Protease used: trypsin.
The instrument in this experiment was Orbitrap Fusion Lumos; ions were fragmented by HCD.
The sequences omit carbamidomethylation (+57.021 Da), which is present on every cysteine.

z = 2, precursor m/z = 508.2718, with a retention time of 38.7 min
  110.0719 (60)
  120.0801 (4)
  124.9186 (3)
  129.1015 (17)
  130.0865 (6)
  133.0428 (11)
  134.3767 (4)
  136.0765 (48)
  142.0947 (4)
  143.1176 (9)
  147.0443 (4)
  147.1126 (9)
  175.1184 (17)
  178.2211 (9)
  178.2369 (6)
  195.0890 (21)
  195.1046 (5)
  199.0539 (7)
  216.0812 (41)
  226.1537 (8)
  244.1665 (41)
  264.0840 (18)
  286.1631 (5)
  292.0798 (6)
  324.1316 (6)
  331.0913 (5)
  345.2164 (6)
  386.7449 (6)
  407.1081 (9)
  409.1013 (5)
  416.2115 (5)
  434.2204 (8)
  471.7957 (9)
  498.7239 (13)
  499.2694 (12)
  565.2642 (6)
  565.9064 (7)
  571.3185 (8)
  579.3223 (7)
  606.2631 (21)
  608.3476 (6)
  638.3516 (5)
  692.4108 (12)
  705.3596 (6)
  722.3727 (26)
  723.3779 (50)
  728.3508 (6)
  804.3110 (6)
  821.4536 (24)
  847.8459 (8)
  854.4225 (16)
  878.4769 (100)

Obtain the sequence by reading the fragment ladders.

Charge 2+ and m/z 508.2718 put the neutral mass of the precursor at 1014.529 Da.

For the y series, read from the C-terminus and start from water plus a proton (19.018):
y1 175.1184: +156.1006 = R
y? 579.3223: +404.2039 = a gap of unknown composition
y? 692.4108: +113.0885 = L/I
y? 821.4536: +129.0428 = E
y? 878.4769: +57.0233 = G
Beyond the last y ion, up to the whole peptide (MH+): 137.06 = H

b series, N-terminal residue first, counted from a proton (1.007):
b2 195.0890: +194.0817 = a gap that could be G + H
b3 324.1316: +129.0426 = E
b5 565.2642: +241.1326 = a gap that could be L/I + Q
Mass difference, last b ion to MH+ minus H2O: 432.26 = a gap of unknown composition

Across the two ladders, b 565.2642 to the complement of y 579.3223: 128.04 = Q
Across the two ladders, b 565.2642 to the complement of y 175.1184: 276.16 = a gap that could be L/I + Y

So far the sequence reads HGELQ{276.16}R, with masses in place of the unread parts. Leu and Ile weigh the same, so both are written L.

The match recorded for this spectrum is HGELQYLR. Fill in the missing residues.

- YL: calculated 276.147, observed 276.16
Total: 1014.525 Da calculated, 1014.529 Da from the precursor.

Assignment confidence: very high
Peaks accounted for: 175.1184 y1 | 579.3223 y4 | 692.4108 y5 | 821.4536 y6 | 878.4769 y7 | 195.0890 b2 | 324.1316 b3 | 565.2642 b5 | 499.2694 precursor-H2O(2+) | 110.0719 H immonium | 136.0765 Y immonium